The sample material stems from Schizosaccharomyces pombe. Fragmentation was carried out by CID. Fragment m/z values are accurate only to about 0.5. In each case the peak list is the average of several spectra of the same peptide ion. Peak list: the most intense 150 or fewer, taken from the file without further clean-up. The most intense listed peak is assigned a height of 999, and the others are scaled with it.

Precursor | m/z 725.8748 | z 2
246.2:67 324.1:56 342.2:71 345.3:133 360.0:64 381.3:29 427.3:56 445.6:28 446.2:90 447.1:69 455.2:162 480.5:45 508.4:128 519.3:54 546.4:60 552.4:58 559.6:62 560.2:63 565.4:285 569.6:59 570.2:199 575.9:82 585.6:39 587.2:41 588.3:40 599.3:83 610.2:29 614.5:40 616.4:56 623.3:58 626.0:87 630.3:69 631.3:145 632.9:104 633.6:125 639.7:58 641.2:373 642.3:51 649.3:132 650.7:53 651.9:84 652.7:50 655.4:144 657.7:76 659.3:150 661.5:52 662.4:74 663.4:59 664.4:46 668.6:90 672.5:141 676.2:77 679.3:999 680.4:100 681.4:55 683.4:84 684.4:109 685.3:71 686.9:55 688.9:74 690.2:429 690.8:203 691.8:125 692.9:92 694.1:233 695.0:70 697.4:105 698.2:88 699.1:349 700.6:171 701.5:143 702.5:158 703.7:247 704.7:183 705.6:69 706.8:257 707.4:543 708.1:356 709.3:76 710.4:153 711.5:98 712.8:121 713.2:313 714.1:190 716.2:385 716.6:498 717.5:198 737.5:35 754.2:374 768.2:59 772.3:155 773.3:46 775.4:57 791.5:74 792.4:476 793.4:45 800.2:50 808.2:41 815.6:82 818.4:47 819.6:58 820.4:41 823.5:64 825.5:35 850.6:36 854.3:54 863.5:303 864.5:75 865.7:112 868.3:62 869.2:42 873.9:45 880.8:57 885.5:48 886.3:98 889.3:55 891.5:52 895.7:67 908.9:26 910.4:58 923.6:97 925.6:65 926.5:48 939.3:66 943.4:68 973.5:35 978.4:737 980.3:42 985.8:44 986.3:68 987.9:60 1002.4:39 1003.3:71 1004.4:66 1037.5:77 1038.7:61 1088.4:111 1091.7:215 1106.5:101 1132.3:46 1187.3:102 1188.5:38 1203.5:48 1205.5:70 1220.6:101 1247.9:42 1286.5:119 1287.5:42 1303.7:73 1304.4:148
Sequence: ETEIDAINGYVVK, 0.99
PTMs: none; Molecular formula: C64H103N15O23; Monoisotopic mass: 1449.7351 Da; Intensity explained: 35%; From protein: Probable 2-dehydropantoate 2-reductase (SPBPB2B2.09c, Q9HDU6); Order not fixed by the main ion series: E1-T2, V12-K13
Peak identities: y2 (246.2), b3-H2O (342.2), y3 (345.3), b3 (360.0), b4-H2O (455.2), y4 (508.4), a5 (560.2), y5 (565.4), b5-H2O (570.2), b6-H2O (641.2), b6-H2O iso1 (642.3), b6 (659.3), y6 (679.3), y6 iso1 (680.4), parent-H2O²⁺ (716.6), b7 (772.3), b7 iso1 (773.3), y7-NH3 (775.4), y7 (792.4), y7 iso1 (793.4), y8 (863.5), y8 iso1 (864.5), b8-H2O (868.3), b8-H2O iso1 (869.2), b8 (886.3), b9 (943.4), y9 (978.4), b10-H2O (1088.4), y10 (1091.7), b10 (1106.5), b11 (1205.5), y11 (1220.6), b12-H2O (1286.5), y12-H2O (1303.7)